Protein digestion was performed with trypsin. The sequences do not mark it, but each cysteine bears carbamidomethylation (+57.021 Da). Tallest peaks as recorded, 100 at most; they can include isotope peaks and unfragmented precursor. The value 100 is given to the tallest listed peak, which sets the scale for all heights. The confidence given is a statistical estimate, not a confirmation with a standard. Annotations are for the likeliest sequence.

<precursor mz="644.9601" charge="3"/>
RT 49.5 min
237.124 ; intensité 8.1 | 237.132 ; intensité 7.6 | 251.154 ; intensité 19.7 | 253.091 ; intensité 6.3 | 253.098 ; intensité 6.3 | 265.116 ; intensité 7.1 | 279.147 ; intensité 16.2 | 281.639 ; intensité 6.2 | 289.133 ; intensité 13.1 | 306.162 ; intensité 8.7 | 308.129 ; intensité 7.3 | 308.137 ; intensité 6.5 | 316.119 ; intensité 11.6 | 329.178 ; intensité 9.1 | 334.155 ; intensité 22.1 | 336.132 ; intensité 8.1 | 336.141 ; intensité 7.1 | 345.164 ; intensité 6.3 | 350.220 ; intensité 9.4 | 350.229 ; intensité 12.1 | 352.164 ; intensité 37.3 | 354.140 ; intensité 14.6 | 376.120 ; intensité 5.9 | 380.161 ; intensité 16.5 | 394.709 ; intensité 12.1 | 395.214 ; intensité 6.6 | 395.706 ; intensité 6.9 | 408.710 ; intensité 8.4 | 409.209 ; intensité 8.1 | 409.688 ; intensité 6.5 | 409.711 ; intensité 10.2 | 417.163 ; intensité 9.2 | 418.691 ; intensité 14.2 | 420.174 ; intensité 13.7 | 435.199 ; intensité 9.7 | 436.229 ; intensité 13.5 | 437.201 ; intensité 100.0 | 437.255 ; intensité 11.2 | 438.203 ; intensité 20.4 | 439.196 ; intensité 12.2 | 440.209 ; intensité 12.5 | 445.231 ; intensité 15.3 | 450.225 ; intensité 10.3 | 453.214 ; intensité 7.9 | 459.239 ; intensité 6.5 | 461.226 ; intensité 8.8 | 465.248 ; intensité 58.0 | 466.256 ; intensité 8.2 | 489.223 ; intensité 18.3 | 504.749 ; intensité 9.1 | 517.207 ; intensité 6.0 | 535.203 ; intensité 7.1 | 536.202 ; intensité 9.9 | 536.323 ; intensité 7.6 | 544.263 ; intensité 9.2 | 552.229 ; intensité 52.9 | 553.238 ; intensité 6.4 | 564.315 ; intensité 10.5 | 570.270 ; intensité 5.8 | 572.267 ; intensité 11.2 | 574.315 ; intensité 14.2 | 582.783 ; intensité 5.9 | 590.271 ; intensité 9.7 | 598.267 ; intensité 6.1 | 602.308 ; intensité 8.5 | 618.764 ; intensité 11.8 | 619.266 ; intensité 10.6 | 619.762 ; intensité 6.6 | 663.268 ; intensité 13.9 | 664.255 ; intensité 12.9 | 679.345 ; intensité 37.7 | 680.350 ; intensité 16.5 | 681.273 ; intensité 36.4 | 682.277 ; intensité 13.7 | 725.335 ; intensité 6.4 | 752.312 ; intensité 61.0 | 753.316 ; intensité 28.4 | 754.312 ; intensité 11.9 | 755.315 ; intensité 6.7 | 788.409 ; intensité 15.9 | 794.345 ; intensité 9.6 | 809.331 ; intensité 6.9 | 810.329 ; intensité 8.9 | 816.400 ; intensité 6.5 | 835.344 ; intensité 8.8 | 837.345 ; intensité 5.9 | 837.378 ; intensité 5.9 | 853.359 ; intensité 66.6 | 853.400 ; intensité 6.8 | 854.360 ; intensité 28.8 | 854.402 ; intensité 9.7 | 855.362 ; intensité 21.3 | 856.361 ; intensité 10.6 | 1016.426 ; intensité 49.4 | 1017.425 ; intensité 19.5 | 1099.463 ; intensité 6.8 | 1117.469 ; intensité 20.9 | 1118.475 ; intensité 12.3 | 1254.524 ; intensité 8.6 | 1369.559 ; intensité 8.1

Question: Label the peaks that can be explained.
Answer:
mz,ion
306.16,y2
437.20,y3
552.23,y4
681.27,y5
752.31,y6
853.36,y7
1016.43,y8
1117.47,y9
1254.52,y10
1369.56,y11
465.25,b4
564.32,b5
679.35,b6
816.40,b7
408.71,b7^2
289.13,y2-17
420.17,y3-17
535.20,y4-17
663.27,y5-18
835.34,y7-18
1099.46,y9-18
618.76,y10-18^2
794.35,y13-18^2
450.23,b8-18^2
437.26,a4
536.32,a5
788.41,a7
251.15,int(IH)
336.13,int(DHT-18)
350.22,int(VIH)
352.16,int(HVD)
354.14,int(DHT)
376.12,int(EDM)
417.16,int(TAED)
453.21,int(VDHT)
489.22,int(HVDH)
517.21,int(DHTY)
409.21,b7^2 M+1
438.20,y3 M+1
466.26,b4 M+1
553.24,y4 M+1
619.27,y10-18^2 M+1
619.76,y10-18^2 M+2
680.35,b6 M+1
682.28,y5 M+1
753.32,y6 M+1
854.36,y7 M+1
855.36,y7 M+2
856.36,y7 M+3
1017.43,y8 M+1
1118.48,y9 M+1

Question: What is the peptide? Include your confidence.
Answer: DVIHVDHTYTAEDMMR - 0.90 / DVHIVDHTYTAEDMMR - 0.05
Two adjacent residues could be the other way round.